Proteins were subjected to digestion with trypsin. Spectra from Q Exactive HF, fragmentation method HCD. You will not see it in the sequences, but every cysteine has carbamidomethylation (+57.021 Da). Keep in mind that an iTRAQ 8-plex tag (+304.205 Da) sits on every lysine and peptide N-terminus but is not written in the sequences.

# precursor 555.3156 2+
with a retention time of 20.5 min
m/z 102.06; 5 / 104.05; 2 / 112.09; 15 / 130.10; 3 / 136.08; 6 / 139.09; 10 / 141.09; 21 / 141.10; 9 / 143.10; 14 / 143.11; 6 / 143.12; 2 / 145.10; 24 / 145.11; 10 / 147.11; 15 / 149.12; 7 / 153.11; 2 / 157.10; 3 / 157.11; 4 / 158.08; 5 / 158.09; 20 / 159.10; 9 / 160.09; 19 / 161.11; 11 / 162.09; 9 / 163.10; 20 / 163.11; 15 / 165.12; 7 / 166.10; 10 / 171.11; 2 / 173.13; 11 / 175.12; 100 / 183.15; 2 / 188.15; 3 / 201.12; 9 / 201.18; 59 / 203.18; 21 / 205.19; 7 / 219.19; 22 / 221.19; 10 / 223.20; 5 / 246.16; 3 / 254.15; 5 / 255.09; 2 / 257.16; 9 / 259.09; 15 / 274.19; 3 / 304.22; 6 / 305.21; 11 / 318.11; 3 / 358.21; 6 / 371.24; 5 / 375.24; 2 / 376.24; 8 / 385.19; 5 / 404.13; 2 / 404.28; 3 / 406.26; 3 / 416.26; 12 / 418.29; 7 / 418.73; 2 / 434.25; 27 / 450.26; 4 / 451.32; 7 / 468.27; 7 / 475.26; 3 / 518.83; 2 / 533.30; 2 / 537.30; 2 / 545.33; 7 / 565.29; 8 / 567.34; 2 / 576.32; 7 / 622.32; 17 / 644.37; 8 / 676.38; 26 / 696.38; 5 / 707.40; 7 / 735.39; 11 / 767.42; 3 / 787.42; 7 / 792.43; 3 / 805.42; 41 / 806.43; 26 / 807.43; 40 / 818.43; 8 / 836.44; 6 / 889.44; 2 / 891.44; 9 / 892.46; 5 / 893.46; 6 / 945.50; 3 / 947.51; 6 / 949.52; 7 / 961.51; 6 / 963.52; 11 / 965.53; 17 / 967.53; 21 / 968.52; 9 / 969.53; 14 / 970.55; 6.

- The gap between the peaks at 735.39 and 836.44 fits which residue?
  The match is threonine (T): gap 101.05, residue mass 101.05.

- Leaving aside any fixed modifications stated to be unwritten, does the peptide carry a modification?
  Modifications to report: none.

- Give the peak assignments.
  102.06 [imm E], 104.05 [imm M], 112.09 [imm R-NH3], 157.11 [y1-H2O], 158.09 [y1-NH3], 175.12 [y1], 257.16 [y2-NH3], 274.19 [y2], 305.21 [intact tag], 358.21 [y3-NH3], 375.24 [y3], 406.26 [a1], 434.25 [b1], 537.30 [a2], 565.29 [b2], 622.32 [b3], 676.38 [y6], 707.40 [a4], 735.39 [b4], 818.43 [b5-H2O], 836.44 [b5]

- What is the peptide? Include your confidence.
  EMGLTVR
Reliability: near certain
Lower-ranked matches: none close